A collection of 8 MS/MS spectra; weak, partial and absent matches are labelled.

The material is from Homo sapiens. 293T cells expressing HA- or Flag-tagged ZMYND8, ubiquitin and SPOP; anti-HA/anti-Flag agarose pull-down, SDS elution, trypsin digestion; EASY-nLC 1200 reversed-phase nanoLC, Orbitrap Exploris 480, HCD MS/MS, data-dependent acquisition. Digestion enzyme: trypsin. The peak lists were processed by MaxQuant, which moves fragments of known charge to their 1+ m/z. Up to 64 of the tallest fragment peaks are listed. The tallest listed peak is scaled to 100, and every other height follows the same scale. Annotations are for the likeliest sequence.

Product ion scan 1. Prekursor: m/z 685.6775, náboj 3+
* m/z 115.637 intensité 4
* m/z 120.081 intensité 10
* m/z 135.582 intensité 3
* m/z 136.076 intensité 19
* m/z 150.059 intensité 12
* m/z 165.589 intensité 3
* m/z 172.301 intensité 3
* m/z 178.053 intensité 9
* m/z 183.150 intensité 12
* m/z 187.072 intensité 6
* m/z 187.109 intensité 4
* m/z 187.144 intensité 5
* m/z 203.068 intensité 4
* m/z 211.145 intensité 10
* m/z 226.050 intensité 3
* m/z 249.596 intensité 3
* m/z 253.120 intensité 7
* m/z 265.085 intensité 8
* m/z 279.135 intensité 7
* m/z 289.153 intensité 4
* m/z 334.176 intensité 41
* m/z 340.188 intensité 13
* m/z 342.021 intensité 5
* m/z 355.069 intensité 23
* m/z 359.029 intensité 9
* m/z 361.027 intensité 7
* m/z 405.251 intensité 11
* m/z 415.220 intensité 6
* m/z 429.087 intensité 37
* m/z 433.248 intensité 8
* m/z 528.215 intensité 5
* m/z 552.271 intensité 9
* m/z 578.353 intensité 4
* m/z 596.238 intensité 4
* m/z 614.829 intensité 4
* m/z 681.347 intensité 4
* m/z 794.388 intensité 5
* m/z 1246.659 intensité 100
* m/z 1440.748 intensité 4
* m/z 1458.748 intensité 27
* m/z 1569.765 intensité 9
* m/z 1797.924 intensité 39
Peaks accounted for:
y4: 415.220
y11: 1246.659
y12 2+: 681.347
y13: 1458.748
y16: 1797.924
b2: 187.072
y11-H2O 2+: 614.829
y14-H2O: 1569.765
internal PIE: 340.188
internal PIEPD: 552.271
Best hit: EGAPIEPDPPVSHWKPEAV
Match confidence: 90%
Modified residues: none; Chemical formula: C94H139N23O29; Backbone bonds with an ion: 6 of 18; Observed mass: 2054.011 Da; Residues the ladder does not order: E1-G2, P4-E6, P9-K15, P16-V19

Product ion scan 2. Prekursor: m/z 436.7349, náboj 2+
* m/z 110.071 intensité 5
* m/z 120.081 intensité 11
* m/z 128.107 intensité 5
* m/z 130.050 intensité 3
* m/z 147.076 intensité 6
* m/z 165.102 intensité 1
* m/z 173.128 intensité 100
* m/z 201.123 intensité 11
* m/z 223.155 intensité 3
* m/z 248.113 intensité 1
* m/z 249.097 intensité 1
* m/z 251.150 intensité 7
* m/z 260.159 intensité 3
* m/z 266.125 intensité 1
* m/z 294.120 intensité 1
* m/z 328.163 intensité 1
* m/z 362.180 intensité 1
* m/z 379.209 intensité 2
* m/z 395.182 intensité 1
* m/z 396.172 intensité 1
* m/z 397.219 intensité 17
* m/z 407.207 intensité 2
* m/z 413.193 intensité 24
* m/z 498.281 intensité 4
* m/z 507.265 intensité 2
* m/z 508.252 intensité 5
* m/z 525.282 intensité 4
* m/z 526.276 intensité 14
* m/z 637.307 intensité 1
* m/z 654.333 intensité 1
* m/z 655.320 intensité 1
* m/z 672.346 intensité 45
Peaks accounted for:
y1: 147.076
y2: 260.159
y3: 397.219
y4: 525.282
y5: 672.346
b2: 201.123
y1-NH3: 130.050
y3-H2O: 379.209
y4-H2O: 507.265
y4-NH3: 508.252
y5-NH3: 655.320
y5-NH3 2+: 328.163
a2: 173.128
internal HI-CO: 223.155
internal HI: 251.150
internal QH: 266.125
internal FQH: 413.193
internal IFQH: 526.276
H immonium: 110.071
F immonium: 120.081
Best hit: SIFQHIQ
Match confidence: 99%
Modified residues: none; Chemical formula: C40H61N11O11; Backbone bonds with an ion: 5 of 6; Observed mass: 871.455 Da; Residues the ladder does not order: S1-I2

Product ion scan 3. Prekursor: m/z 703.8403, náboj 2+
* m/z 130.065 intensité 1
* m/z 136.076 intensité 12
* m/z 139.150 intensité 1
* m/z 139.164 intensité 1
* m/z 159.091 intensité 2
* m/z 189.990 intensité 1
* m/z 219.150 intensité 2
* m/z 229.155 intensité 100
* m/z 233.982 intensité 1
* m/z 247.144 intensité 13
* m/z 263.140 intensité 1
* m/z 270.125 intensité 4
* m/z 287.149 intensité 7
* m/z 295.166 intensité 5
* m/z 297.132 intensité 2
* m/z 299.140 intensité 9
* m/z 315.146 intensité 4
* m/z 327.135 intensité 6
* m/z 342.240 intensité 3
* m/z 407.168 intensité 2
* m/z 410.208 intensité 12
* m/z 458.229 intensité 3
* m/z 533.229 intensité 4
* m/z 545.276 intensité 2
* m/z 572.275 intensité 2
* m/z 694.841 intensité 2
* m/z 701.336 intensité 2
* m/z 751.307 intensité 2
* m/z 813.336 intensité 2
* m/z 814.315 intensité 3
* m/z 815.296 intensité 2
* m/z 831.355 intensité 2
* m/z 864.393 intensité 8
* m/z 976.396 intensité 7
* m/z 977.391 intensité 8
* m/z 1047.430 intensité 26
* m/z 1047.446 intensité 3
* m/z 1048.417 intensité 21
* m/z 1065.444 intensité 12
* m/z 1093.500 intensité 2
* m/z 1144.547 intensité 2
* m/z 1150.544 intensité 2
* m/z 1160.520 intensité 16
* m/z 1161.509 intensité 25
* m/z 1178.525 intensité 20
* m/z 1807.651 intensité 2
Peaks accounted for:
y2: 229.155
y3: 342.240
b2: 315.146
b6: 831.355
b8: 1065.444
b8 2+: 533.229
b9: 1178.525
b2-H2O: 297.132
b6-H2O: 813.336
b6-NH3: 814.315
b6-H2O 2+: 407.168
b7-H2O: 976.396
b7-NH3: 977.391
b8-H2O: 1047.430
b8-NH3: 1048.417
b9-H2O: 1160.520
b9-NH3: 1161.509
a2: 287.149
p-H2O 2+: 694.841
Y immonium: 136.076
W immonium: 159.091
Best hit: QWYESHYALPL
Match confidence: 80%
Could also be: other, probability 20%
Observed mass: 1405.666 Da

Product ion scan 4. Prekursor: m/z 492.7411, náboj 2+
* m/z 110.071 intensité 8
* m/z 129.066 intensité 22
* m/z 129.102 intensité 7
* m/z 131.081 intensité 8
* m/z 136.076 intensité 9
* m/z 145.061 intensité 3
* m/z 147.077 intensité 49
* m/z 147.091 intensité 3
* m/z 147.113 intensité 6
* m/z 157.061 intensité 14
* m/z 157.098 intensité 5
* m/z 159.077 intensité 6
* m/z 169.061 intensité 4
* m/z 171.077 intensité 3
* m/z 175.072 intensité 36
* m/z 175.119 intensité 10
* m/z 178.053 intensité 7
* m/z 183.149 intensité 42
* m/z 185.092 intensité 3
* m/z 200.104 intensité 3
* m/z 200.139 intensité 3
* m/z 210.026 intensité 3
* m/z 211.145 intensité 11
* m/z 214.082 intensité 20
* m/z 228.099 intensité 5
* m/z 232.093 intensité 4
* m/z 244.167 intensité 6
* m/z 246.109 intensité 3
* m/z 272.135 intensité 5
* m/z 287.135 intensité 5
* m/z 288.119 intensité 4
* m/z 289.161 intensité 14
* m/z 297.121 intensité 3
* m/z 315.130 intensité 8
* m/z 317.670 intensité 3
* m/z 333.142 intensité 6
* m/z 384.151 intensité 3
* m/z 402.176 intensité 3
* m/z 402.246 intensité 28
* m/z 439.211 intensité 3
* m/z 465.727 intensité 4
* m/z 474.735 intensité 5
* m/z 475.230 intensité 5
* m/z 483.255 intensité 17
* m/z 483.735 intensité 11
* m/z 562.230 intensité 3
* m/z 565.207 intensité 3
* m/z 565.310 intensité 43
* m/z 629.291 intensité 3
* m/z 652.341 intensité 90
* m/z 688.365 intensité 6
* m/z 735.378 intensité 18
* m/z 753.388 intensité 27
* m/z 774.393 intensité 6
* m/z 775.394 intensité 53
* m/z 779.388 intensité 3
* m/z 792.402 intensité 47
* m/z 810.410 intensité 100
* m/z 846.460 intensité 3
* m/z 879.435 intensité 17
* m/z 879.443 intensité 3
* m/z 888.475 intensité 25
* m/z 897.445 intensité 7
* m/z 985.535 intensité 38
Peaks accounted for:
y1: 175.119
y2: 289.161
y3: 402.246
y4: 565.310
y5: 652.341
y6: 753.388
y7: 810.410
y8: 897.445
b2: 175.072
b3: 232.093
b4: 333.142
y2-NH3: 272.135
y5-H2O 2+: 317.670
y6-H2O: 735.378
y7-H2O: 792.402
y8-H2O: 879.435
b2-H2O: 157.061
b3-H2O: 214.082
b4-H2O: 315.130
a2: 147.077
p-H2O 2+: 483.735
internal GT-CO: 131.081
internal SG: 145.061
internal GT: 159.077
internal SGT-H2O: 228.099
internal SGT: 246.109
Y immonium: 136.076
Best hit: SSGTSYLNR
Match confidence: 99%
Modified residues: none; Chemical formula: C40H65N13O16; Backbone bonds with an ion: 8 of 8; Observed mass: 983.468 Da; Residues the ladder does not order: none

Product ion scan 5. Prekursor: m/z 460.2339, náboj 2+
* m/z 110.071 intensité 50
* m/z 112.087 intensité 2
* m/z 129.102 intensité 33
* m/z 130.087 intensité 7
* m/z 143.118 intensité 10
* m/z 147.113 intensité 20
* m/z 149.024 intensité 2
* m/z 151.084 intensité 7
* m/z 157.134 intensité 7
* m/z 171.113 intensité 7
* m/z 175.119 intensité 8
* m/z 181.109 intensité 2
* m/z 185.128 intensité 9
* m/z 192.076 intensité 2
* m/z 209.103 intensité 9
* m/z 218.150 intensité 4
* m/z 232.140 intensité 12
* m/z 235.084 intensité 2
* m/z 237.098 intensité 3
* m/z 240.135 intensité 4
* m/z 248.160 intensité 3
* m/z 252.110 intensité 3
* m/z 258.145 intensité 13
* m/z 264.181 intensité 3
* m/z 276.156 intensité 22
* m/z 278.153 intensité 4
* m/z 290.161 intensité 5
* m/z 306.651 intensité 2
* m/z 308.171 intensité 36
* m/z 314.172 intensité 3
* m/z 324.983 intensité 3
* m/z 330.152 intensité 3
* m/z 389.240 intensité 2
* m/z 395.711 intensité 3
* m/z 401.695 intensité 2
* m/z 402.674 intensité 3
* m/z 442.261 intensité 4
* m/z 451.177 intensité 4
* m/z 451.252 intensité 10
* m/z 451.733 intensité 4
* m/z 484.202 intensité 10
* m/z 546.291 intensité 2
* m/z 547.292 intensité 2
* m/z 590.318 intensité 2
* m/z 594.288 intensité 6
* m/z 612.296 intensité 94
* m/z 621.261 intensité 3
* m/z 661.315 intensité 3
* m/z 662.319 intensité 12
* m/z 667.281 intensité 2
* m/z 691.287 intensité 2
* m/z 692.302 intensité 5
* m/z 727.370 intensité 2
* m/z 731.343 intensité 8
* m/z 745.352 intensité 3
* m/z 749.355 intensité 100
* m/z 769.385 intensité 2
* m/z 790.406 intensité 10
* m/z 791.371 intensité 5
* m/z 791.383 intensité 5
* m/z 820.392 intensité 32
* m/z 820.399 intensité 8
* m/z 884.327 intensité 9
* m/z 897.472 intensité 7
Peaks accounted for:
y1: 147.113
y6: 612.296
y6 2+: 306.651
y7: 749.355
y8: 820.392
b2: 171.113
b3: 308.171
y1-H2O: 129.102
y1-NH3: 130.087
y6-H2O: 594.288
y7-H2O: 731.343
y8-H2O 2+: 401.695
b3-H2O: 290.161
a2: 143.118
internal AH-CO: 181.109
internal AH: 209.103
H immonium: 110.071
Best hit: VAHATAAEK with a sodium ion in place of a proton (+21.982 Da) (unlocalised)
Match confidence: 90%
Observed mass: 918.453 Da

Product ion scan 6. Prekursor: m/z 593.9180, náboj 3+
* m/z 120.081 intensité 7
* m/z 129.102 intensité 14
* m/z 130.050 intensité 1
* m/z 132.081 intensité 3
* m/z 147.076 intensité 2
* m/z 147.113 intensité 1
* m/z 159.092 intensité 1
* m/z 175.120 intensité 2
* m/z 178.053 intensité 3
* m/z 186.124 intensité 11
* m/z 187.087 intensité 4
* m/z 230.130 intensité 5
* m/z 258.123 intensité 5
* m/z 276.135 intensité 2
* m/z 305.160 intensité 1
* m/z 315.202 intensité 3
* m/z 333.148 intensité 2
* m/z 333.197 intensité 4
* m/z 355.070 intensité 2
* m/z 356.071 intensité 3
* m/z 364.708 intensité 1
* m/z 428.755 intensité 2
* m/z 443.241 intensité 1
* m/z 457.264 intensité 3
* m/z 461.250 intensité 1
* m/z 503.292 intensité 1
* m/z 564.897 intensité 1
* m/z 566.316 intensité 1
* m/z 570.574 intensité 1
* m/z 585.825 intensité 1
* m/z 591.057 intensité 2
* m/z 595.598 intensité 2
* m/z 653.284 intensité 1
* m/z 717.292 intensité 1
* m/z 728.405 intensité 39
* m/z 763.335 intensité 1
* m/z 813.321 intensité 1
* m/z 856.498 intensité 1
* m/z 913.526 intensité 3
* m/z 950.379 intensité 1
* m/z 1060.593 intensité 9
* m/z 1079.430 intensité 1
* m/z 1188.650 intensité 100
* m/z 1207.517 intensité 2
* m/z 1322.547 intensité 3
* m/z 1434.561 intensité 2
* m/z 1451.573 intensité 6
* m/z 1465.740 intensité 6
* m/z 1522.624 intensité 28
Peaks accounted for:
y1: 175.120
y5: 653.284
y6: 813.321
y7: 950.379
y8: 1079.430
y9: 1207.517
y10: 1322.547
y11: 1451.573
y12: 1522.624
b2: 258.123
y11-NH3: 1434.561
y11-H2O 2+: 717.292
a2: 230.130
W immonium: 159.092
Best hit: AWAEDKEHC(cam)EEYGR
Match confidence: 99%
Modified residues: carbamidomethylation on C9; Chemical formula: C75H106N22O27S; Backbone bonds with an ion: 9 of 13; Observed mass: 1778.732 Da; Residues the ladder does not order: A1-W2, E10-G13

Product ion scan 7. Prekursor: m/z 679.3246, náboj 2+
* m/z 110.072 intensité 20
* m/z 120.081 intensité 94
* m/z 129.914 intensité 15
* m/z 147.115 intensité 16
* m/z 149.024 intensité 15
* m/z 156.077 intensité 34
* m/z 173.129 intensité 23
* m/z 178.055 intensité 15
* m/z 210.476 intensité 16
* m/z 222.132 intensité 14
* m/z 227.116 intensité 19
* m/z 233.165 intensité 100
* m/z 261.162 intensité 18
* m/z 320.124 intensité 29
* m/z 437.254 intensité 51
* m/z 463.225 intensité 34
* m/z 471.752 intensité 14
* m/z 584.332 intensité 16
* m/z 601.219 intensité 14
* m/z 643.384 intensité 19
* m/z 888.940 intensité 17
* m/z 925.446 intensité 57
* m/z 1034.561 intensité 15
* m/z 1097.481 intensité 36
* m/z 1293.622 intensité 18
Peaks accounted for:
y1: 156.077
y2: 227.116
y4: 437.254
y8: 925.446
y8 2+: 463.225
y10: 1097.481
b2: 261.162
a2: 233.165
internal FGD: 320.124
H immonium: 110.072
F immonium: 120.081
Best hit: LFGDPDEFPLAH
Match confidence: 90%
Modified residues: none; Chemical formula: C64H88N14O19; Backbone bonds with an ion: 5 of 11; Observed mass: 1356.635 Da; Residues the ladder does not order: L1-F2, G3-D4, P5-F8, P9-L10

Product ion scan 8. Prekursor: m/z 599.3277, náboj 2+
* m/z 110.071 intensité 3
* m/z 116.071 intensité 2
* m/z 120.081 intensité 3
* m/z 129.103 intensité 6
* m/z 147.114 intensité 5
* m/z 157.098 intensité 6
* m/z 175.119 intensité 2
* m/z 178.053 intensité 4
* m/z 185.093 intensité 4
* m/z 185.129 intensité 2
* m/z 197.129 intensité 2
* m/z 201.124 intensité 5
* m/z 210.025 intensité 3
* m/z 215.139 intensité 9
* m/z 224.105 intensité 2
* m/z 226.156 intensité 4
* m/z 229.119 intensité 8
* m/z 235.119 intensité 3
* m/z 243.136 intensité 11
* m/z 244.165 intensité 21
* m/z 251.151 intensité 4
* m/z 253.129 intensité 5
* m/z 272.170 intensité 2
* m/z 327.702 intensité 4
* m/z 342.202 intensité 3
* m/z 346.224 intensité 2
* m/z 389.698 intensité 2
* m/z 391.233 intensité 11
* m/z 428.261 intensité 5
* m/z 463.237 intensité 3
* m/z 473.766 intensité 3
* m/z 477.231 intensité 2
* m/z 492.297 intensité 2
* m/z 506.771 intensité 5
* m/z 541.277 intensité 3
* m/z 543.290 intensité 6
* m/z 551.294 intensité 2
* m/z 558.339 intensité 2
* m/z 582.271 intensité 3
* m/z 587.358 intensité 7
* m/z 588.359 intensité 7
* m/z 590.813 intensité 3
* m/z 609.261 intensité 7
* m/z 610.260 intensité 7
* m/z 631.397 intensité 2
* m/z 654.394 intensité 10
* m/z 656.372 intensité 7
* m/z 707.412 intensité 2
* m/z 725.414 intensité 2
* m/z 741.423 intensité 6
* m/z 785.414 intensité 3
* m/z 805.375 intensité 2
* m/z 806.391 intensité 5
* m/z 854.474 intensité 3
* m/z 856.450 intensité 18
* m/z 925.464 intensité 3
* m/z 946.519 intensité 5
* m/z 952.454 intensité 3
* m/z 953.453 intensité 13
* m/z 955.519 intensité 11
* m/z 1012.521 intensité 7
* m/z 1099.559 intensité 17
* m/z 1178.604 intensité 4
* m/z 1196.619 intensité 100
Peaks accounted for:
y1: 175.119
y2: 272.170
y4: 428.261
y5: 543.290
y6: 656.372
y7: 785.414
y8: 856.450
y9: 955.519
b2: 243.136
b3: 342.202
a2: 215.139
p-NH3 2+: 590.813
Best hit: LEVAELN(deam)GVPR
Match confidence: 99%
Modified residues: deamidation on N7; Chemical formula: C52H88N14O18; Backbone bonds with an ion: 8 of 10; Observed mass: 1196.641 Da; Residues the ladder does not order: L1-E2, G8-V9